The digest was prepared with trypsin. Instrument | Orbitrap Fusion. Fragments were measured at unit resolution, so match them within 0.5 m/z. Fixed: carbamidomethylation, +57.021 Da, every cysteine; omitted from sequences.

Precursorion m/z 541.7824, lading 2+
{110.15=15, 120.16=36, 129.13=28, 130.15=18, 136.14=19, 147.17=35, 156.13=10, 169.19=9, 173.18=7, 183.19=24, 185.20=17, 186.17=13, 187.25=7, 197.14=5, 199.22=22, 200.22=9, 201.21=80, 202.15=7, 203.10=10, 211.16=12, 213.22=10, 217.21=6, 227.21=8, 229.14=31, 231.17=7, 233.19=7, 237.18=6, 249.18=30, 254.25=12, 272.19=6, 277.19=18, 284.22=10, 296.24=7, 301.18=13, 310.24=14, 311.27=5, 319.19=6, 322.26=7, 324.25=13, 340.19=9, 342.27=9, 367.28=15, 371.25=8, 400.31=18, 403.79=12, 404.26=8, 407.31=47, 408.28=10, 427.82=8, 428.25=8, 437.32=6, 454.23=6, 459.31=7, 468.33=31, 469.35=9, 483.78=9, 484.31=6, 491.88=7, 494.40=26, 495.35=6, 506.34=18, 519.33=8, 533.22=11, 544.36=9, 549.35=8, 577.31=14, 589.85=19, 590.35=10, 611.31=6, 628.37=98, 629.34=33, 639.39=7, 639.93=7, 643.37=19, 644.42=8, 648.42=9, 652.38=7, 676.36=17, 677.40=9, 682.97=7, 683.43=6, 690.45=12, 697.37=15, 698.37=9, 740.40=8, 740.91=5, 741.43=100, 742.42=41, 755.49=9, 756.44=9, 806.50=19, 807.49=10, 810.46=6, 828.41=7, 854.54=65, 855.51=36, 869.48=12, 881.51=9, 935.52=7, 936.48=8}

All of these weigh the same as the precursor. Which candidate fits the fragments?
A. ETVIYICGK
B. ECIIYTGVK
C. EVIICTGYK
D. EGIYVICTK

C fits best. How many b and y ions match? 4 for A, 5 for B, 12 for C and 5 for D.

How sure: very high, 99%
Ion assignments: y6 at 741.43, y5 at 628.37, a2 at 201.21, y7 at 854.54, y6 isotope at 742.42, y7 isotope at 855.51, y1 at 147.17, y5 isotope at 629.34, b2 at 229.14, y4 at 468.33, y1-H2O at 129.13, Y immonium at 136.14, y3 at 367.28, y2 at 310.24, b3-H2O at 324.25, b2-H2O at 211.16, y4 isotope at 469.35, b7-H2O at 755.49, b3 at 342.27, y7 2+ at 427.82, y6 2+ at 371.25, b8 at 936.48, y8-H2O at 935.52, y5-NH3 at 611.31, b4-H2O at 437.32